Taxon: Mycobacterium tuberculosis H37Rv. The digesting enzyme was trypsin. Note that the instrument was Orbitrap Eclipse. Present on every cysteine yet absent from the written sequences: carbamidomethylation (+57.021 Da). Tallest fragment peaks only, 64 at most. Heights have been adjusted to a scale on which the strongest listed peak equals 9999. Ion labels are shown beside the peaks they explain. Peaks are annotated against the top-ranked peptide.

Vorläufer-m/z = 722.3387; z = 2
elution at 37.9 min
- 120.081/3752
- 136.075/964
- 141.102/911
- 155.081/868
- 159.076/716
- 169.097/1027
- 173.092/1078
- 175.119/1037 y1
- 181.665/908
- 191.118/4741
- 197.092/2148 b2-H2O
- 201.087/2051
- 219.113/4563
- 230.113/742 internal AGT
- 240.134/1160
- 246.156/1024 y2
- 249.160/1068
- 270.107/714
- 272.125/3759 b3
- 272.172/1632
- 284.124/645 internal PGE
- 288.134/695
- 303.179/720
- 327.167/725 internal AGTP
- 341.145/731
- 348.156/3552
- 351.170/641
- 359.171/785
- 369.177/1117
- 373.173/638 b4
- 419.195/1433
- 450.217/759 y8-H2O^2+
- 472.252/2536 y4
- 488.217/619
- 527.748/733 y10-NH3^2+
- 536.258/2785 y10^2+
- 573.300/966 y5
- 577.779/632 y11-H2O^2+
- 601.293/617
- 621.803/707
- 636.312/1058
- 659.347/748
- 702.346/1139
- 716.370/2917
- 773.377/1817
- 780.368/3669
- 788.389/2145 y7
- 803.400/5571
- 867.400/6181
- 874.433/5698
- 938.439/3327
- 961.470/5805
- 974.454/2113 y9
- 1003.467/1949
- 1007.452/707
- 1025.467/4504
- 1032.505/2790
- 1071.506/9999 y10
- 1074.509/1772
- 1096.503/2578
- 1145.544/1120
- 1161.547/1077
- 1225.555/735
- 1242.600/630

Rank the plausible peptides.
* (+42.01)-TAGTPGENTTPEAR, 0.99
Apparently also in the isolation window: EAPAAETATAEEPR, 2+, precursor 721.84. Ions: b2 201.087, y2 272.172, b4 369.177, y5 601.293, y6 702.346, y7 773.377, y9 1003.467, y10 1074.509, y11 1145.544, y12 1242.600